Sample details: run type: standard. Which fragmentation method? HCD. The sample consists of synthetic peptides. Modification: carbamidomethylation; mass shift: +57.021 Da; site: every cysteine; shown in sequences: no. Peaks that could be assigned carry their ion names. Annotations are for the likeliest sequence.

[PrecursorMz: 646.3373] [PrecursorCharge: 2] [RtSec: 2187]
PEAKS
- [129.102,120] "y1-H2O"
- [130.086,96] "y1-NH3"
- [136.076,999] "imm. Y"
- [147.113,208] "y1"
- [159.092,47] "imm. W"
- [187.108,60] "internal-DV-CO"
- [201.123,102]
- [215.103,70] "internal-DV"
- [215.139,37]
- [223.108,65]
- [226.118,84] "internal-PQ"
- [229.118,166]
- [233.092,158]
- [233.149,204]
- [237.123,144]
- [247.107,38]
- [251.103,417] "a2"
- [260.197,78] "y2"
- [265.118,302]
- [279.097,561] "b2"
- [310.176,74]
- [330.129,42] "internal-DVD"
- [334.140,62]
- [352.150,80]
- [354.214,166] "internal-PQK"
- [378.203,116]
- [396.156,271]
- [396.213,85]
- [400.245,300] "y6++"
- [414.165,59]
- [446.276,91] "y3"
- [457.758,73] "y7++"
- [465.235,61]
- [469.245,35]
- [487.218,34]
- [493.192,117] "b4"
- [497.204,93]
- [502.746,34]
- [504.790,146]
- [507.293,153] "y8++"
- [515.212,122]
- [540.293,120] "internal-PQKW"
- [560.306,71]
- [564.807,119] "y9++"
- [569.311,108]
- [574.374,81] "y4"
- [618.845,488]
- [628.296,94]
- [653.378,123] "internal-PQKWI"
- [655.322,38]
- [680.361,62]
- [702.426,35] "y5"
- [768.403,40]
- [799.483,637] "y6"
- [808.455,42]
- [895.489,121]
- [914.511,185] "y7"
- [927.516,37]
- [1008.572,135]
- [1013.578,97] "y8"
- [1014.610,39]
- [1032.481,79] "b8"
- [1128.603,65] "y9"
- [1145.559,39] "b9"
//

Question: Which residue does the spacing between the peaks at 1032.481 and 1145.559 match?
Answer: The separation is 113.078, consistent with leucine or isoleucine (L/I) at residue mass 113.084.

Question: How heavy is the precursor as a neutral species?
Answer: That works out to 1290.660 Da: (m/z − 1.00728) × 2.

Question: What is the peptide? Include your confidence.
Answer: YDVDPQKWIK (almost certain, 99%)

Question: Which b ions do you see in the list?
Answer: b2, b4, b8 and b9.